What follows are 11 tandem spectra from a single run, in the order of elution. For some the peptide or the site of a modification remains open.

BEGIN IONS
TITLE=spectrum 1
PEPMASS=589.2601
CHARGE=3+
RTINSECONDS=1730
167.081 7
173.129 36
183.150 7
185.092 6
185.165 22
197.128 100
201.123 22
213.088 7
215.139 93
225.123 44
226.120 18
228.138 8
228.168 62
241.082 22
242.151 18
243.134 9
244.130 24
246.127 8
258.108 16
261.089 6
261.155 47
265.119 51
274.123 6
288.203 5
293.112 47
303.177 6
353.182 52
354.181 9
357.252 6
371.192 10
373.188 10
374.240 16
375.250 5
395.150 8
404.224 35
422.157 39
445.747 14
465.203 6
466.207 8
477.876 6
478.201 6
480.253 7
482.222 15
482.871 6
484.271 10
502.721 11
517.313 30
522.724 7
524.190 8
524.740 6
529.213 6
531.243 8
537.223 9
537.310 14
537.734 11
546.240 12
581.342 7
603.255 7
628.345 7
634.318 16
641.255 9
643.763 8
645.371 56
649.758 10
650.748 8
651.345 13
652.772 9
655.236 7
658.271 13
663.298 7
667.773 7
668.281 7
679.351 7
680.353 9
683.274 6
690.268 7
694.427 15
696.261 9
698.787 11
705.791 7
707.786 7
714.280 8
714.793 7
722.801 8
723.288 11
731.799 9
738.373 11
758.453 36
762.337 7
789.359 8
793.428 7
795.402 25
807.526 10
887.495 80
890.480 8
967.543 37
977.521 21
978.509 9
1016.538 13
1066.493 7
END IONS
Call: ELQEMSTQGSNYINK with an aluminium ion in place of three protons (+23.958 Da); the site is not settled
Probability: 0.90
Other contenders: n/a
From protein: Clusterin (CLU, Q29482)
Matched peaks: y2 = 261.155 | y3 = 374.240 | y4 = 537.310 | y5 = 651.345 | y6 = 738.373 | y7 = 795.402 | y13 2+ = 762.337 | b2 = 243.134 | b3 = 371.192 | b4 = 524.190 | b5 = 655.236 | y2-NH3 = 244.130 | y5-NH3 = 634.318 | b2-H2O = 225.123 | b3-H2O = 353.182 | a2 = 215.139 | LQE(al) internal = 395.150

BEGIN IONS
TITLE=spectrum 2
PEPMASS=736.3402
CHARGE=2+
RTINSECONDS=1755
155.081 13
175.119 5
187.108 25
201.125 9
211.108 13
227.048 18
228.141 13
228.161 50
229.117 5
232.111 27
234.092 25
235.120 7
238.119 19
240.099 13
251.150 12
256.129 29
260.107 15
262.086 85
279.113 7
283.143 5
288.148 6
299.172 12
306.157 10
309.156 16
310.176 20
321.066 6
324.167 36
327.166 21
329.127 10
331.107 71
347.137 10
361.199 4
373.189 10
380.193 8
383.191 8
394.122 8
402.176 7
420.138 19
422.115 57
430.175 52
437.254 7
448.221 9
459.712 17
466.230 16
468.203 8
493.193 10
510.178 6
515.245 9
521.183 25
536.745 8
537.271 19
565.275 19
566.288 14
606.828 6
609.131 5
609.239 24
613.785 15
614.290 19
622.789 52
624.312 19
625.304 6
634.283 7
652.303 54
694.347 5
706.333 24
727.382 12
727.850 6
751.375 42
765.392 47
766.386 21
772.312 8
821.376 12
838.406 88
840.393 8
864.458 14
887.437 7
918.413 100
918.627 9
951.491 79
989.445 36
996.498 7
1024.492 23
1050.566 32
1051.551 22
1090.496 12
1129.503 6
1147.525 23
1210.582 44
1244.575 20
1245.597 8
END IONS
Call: TC(cam)C(cam)VLSGQELHPA
Probability: 0.99
Other contenders: n/a
Modifications: carbamidomethylation on C2 and carbamidomethylation on C3 | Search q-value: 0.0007 | From protein: Beta-defensin (DEFB126, F7BFE6) | Stretches of unproven order: T1-C2, P12-A13
Matched peaks: y2 = 187.108 | y3 = 324.167 | y4 = 437.254 | y5 = 566.288 | y6 = 694.347 | y7 = 751.375 | y8 = 838.406 | y9 = 951.491 | y10 = 1050.566 | y11 = 1210.582 | b2 = 262.086 | b3 = 422.115 | b4 = 521.183 | y3-H2O = 306.157 | y8-NH3 = 821.376 | b11-H2O 2+ = 634.283 | a2 = 234.092 | a3 = 394.122 | a4 = 493.193 | C(cam)VL internal = 373.189 | ELH internal = 380.193 | C(cam)C(cam)V internal = 420.138

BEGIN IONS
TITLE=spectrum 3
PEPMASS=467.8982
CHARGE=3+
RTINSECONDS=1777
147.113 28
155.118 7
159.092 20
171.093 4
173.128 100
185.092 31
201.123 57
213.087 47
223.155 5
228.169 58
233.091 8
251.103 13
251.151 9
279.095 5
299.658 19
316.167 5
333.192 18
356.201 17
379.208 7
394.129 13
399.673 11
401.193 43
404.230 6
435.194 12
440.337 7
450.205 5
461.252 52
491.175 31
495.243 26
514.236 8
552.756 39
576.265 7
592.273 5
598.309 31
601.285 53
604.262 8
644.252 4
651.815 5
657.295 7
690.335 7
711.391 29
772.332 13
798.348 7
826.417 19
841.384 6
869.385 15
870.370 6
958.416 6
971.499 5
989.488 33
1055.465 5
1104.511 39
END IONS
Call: VTPDYDLHGAWK
Probability: 0.99
Other contenders: n/a
Modifications: none | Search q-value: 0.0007 | From protein: Fibronectin type-II domain-containing protein (LOC100070087, A0A3Q2HNU3) | Stretches of unproven order: none
Matched peaks: y1 = 147.113 | y2 = 333.192 | y3 = 404.230 | y4 = 461.252 | y5 = 598.309 | y5 2+ = 299.658 | y6 = 711.391 | y6 2+ = 356.201 | y7 = 826.417 | y8 = 989.488 | y8 2+ = 495.243 | y9 = 1104.511 | y9 2+ = 552.756 | y10 2+ = 601.285 | y10 3+ = 401.193 | y11 2+ = 651.815 | b2 = 201.123 | b5 = 576.265 | y2-NH3 = 316.167 | y10-H2O 2+ = 592.273 | a2 = 173.128 | PD-CO internal = 185.092 | PD internal = 213.087 | LH-CO internal = 223.155 | DY-CO internal = 251.103 | LH internal = 251.151 | DY internal = 279.095 | LHGA internal = 379.208 | PDYD internal = 491.175 | PDYDL internal = 604.262 | immonium W = 159.092

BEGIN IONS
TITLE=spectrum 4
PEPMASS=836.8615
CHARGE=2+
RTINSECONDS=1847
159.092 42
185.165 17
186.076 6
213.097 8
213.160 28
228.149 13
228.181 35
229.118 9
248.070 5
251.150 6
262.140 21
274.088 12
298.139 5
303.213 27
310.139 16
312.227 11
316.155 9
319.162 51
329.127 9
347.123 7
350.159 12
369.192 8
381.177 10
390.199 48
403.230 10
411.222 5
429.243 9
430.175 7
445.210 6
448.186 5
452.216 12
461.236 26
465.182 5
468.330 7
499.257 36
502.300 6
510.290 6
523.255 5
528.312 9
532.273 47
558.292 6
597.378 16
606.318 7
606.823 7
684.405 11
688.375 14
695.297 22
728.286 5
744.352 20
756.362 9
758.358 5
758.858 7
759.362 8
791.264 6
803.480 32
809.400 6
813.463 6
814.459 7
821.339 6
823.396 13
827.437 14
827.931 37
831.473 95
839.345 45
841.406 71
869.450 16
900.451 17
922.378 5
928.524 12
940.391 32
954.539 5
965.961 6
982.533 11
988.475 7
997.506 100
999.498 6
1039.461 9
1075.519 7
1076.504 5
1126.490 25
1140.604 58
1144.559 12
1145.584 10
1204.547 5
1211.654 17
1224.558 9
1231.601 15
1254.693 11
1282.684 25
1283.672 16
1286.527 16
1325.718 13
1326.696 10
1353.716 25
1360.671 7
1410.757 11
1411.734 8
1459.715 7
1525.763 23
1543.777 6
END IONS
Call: ISWC(cam)SVTPNYDHHG
Probability: 0.90
Other contenders: n/a
Modifications: carbamidomethylation on C4 | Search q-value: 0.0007 | Stretches of unproven order: I1-W3, P8-Y10, H13-G14
Matched peaks: y2 = 213.097 | y3 = 350.159 | y4 = 465.182 | y7 = 839.345 | y8 = 940.391 | y9 = 1039.461 | y10 = 1126.490 | y11 = 1286.527 | y7-H2O = 821.339 | y8-H2O = 922.378 | y12-NH3 2+ = 728.286 | b3-H2O = 369.192 | immonium W = 159.092

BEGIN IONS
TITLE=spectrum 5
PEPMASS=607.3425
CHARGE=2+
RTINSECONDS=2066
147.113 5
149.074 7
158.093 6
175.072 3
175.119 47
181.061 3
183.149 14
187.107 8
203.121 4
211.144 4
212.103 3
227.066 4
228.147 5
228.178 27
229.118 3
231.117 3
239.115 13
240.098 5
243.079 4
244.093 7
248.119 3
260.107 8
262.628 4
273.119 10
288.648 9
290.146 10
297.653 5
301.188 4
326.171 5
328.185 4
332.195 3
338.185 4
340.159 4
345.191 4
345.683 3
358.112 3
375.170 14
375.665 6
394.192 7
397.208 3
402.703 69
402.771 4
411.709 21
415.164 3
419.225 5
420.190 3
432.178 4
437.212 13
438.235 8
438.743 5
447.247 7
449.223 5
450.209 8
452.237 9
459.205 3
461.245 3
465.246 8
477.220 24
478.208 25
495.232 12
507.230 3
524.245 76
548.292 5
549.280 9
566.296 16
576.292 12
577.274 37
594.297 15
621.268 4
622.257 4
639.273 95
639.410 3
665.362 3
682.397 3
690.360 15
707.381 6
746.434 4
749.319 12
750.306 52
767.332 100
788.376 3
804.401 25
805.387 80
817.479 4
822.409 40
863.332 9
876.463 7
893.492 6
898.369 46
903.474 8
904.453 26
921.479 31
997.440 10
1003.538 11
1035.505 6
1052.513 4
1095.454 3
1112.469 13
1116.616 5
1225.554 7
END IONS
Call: PLDAATIISNAK
Probability: 0.45
Other contenders: n/a
Matched peaks: y1 = 147.113 | y3 = 332.195 | y4 = 419.225 | y7 = 746.434 | y8 = 817.479 | y10 = 1003.538 | y11 = 1116.616 | b2 = 211.144 | b3 = 326.171 | b4 = 397.208 | a2 = 183.149

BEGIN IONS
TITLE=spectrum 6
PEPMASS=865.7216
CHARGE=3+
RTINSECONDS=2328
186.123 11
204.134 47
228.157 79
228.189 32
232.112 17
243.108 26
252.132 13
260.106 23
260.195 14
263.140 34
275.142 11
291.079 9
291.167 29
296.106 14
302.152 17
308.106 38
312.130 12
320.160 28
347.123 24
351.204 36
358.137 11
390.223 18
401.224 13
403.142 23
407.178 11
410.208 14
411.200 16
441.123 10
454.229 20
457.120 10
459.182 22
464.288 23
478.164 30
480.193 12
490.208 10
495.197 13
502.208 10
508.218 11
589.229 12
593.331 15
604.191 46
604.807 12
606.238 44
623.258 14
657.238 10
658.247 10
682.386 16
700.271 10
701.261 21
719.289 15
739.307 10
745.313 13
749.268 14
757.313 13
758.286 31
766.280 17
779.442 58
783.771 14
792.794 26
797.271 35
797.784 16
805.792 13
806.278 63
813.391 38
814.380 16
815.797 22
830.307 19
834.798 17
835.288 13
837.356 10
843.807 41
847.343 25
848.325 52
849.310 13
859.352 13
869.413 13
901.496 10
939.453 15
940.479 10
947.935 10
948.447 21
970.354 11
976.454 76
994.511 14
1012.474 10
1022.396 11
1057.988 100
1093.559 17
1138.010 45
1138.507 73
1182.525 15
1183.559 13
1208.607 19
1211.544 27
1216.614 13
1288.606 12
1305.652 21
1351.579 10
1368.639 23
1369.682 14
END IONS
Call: TAFC(cam)YGGTC(cam)RDPDVQC(cam)LELFGK at M+1
Probability: 0.99
Other contenders: n/a
Modifications: carbamidomethylation on C4, carbamidomethylation on C9 and carbamidomethylation on C16 | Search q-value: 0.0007 | From protein: ADAM metallopeptidase domain 18 (LOC100056890, A0A9L0R357) | Stretches of unproven order: T1-A2, G7-D11, Q15-L17, G21-K22
Matched peaks: y2 = 204.134 | y3 = 351.204 | y4 = 464.288 | y5 = 593.331 | y8 = 994.511 | y9 = 1093.559 | y10 = 1208.607 | y10 2+ = 604.807 | y11 = 1305.652 | y16 2+ = 947.935 | y17 2+ = 976.454 | y18 2+ = 1057.988 | y19 2+ = 1138.010 | y20 2+ = 1211.544 | b3 = 320.160 | b4 = 480.193 | b6 = 700.271 | y2-H2O = 186.123 | y11-NH3 = 1288.606 | b3-H2O = 302.152 | y19 2+ M+1 = 1138.507

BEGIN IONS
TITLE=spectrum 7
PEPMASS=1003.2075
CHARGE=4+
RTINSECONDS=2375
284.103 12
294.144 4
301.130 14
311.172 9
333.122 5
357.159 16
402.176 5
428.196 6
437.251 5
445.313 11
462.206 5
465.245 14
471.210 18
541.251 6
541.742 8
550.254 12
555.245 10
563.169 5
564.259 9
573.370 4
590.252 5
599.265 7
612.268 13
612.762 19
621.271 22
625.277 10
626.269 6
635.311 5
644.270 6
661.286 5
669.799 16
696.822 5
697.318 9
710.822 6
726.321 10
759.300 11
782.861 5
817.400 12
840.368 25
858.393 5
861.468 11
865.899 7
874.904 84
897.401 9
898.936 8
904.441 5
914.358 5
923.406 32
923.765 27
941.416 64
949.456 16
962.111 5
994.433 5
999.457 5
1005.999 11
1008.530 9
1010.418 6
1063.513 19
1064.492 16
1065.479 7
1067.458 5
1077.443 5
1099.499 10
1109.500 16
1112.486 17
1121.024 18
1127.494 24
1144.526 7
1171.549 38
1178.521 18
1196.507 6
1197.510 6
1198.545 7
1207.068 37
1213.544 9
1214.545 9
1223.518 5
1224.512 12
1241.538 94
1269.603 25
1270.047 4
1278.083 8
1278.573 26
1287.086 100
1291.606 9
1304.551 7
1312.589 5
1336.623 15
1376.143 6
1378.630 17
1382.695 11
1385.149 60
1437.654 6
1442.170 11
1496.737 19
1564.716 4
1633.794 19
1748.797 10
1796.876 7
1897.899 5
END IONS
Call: DVLHC(cam)TNTWNPVC(cam)ATDDITYHNIC(cam)TFC(cam)QQK(cam)LK
Probability: 0.65
Other contenders: DVLHC(cam)TNTWNPVC(cam)ATDDITYHNIC(cam)TFC(cam)QQKLK(cam) 0.05
Localization is not certain.
Matched peaks (first sequence): y3 = 445.313 | y4 = 573.370 | y6 = 861.468 | y7 = 1008.530 | y9 = 1269.603 | y9 2+ = 635.311 | y10 = 1382.695 | y11 = 1496.737 | y12 = 1633.794 | y12 2+ = 817.400 | y13 = 1796.876 | y13 2+ = 898.936 | y14 = 1897.899 | y14 2+ = 949.456 | y15 2+ = 1005.999 | y16 2+ = 1063.513 | y17 2+ = 1121.024 | y18 2+ = 1171.549 | y19 2+ = 1207.068 | y20 2+ = 1287.086 | y20 3+ = 858.393 | y21 2+ = 1336.623 | y22 2+ = 1385.149 | y22 3+ = 923.765 | y23 2+ = 1442.170 | b4 = 465.245 | b5 = 625.277 | b6 = 726.321 | b7 = 840.368 | b8 = 941.416 | b8 2+ = 471.210 | b9 = 1127.494 | b10 = 1241.538 | b10 2+ = 621.271 | b11 2+ = 669.799 | b12 = 1437.654 | y19-NH3 2+ = 1198.545 | y20-H2O 2+ = 1278.083 | y20-NH3 2+ = 1278.573 | y22-H2O 2+ = 1376.143 | b8-H2O = 923.406 | b8-H2O 2+ = 462.206 | b9-H2O 2+ = 555.245 | b10-H2O = 1223.518 | b10-NH3 = 1224.512 | b10-H2O 2+ = 612.268 | b10-NH3 2+ = 612.762 | b11-NH3 2+ = 661.286 | b12-NH3 2+ = 710.822 | a4 = 437.251 | a9 = 1099.499 | a10 = 1213.544 | WN internal = 301.130 | NPV internal = 311.172 | C(cam)AT internal = 333.122 | PVC(cam) internal = 357.159 | NTW internal = 402.176 | PVC(cam)A internal = 428.196 | PVC(cam)ATD internal = 644.270 | a10 M+1 = 1214.545

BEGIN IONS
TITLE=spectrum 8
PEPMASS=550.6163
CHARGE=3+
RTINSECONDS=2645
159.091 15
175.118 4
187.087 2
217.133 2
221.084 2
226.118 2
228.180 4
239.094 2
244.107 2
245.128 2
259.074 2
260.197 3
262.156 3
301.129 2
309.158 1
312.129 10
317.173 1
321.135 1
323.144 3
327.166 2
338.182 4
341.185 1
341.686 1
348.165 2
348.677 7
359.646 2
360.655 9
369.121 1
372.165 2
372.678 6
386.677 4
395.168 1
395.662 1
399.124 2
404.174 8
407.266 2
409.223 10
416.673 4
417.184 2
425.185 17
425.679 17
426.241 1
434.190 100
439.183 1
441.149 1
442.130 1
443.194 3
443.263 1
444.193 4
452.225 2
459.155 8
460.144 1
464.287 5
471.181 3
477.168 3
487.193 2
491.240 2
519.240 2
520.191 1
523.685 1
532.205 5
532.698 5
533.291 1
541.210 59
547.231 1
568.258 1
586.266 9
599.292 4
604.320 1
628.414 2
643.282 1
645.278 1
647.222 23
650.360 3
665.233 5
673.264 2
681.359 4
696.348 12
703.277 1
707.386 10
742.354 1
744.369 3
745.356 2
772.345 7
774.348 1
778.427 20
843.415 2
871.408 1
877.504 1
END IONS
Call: VPQTC(cam)WVAGWGFLK at M+1
Probability: 0.99
Other contenders: n/a
Modifications: carbamidomethylation on C5 | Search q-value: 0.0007 | From protein: Acrosin (ACR, F6ZRT9) | Stretches of unproven order: V1-T4, L13-K14
Matched peaks: y2 = 260.197 | y3 = 407.266 | y4 = 464.287 | y5 = 650.360 | y6 = 707.386 | y7 = 778.427 | y8 = 877.504 | b4 = 426.241 | b5 = 586.266 | b6 = 772.345 | b7 = 871.408 | y5-NH3 2+ = 317.173 | b5-H2O = 568.258 | a7 = 843.415 | immonium W = 159.091

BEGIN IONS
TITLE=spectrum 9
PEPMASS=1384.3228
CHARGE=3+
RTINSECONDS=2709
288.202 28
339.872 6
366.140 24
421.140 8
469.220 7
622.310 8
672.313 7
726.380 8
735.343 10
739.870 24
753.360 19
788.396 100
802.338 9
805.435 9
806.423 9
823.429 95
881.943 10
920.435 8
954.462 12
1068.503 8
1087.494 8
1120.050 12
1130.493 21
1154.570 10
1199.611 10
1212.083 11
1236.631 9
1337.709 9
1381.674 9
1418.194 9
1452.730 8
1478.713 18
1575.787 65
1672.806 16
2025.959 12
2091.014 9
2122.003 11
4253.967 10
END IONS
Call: SSMDLPPSGSTLNQW(ox)STAGATPNAWPPPSATAMPPPEDLR at M+2
Probability: 0.25
Other contenders: SSMDLPPSGSTLNQWSTAGATPNAW(ox)PPPSATAMPPPEDLR at M+2 0.20; SSM(ox)DLPPSGSTLNQWSTAGATPNAWPPPSATAMPPPEDLR at M+2 0.05
Localization is not certain.
Matched peaks (first sequence): y2 = 288.202 | y6 = 726.380 | y7 = 823.429 | y8 = 954.462 | y13 = 1381.674 | y14 = 1478.713 | y14 2+ = 739.870 | y15 = 1575.787 | y15 2+ = 788.396 | b4 = 421.140 | y7-H2O = 805.435 | y8-NH3 2+ = 469.220 | y19-H2O = 2025.959

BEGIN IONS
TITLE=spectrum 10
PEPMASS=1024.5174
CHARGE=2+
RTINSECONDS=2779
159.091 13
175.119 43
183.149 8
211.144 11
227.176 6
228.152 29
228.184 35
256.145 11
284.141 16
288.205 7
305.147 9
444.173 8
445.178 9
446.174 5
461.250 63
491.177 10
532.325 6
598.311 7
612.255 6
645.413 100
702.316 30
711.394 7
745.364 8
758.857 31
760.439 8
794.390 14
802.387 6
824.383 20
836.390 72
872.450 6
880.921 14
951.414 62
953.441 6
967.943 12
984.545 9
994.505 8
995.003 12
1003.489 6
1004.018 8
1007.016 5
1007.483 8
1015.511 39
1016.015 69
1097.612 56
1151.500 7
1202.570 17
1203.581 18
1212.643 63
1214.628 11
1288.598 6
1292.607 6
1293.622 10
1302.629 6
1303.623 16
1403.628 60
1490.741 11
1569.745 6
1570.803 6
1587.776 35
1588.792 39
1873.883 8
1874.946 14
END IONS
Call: (fo)-YLRPYDDISHDLMLLR
Probability: 0.85
Other contenders: n/a
Modifications: formylation on the N-terminus | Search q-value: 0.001 | From protein: Kallikrein-1E2 (KLK1E2, Q6H321) | Stretches of unproven order: Y1-L2, Y5-D6, S9-H10
Matched peaks: y1 = 175.119 | y2 = 288.205 | y4 = 532.325 | y5 = 645.413 | y6 = 760.439 | y8 = 984.545 | y9 = 1097.612 | y10 = 1212.643 | y12 = 1490.741 | y13 = 1587.776 | y13 2+ = 794.390 | y14 2+ = 872.450 | b2 = 305.147 | b3 = 461.250 | b6 = 836.390 | b7 = 951.414 | b10 = 1288.598 | b11 = 1403.628 | b11 2+ = 702.316 | b12 2+ = 758.857 | b13 2+ = 824.383 | b14 2+ = 880.921 | b15 = 1873.883 | y10-NH3 2+ = 598.311 | y13-H2O = 1569.745 | precursor-H2O 2+ = 1015.511 | precursor-NH3 2+ = 1016.015 | LL internal = 227.176 | PYDD internal = 491.177 | y13 M+1 = 1588.792

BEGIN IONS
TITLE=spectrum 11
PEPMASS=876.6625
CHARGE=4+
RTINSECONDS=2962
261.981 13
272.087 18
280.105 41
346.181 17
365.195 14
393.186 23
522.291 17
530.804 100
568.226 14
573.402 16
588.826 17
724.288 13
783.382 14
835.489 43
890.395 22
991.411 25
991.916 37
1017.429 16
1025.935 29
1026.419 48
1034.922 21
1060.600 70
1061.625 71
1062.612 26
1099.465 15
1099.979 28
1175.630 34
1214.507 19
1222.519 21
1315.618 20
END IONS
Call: (fo)-HNLSEDEDTAQFHQVSDSFLDPQFDLSLLK
Probability: 0.35
Other contenders: n/a
Matched peaks: y5 = 573.402 | y7 = 835.489 | y9 = 1060.600 | y9 2+ = 530.804 | y10 = 1175.630 | b2 = 280.105 | b3 = 393.186 | b6 = 724.288 | b15 2+ = 890.395 | b17 2+ = 991.411 | b18 2+ = 1034.922 | b21 2+ = 1222.519 | y9-NH3 2+ = 522.291 | b18-H2O 2+ = 1025.935 | b18-NH3 2+ = 1026.419 | b19-H2O 2+ = 1099.465 | a3 = 365.195 | b17 2+ M+1 = 991.916

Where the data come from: The biological material was derived from Equus caballus. Paired proteomic comparison of seminal plasma and spermatozoa fractions obtained from the same ejaculates of adult stallions. The aim is to compare abundance-based functional specialization between the two semen compartments. Ejaculates separated into seminal plasma and sperm pellet; proteins digested and analysed by Vanquish nanoLC with Orbitrap Exploris 240 in DDA mode; Sequest HT search against horse UniProt proteome, 1% FDR. Sample details: material: spermatozoa (semen pellet). Proteolysis was carried out with trypsin. Fragment ions were generated by HCD.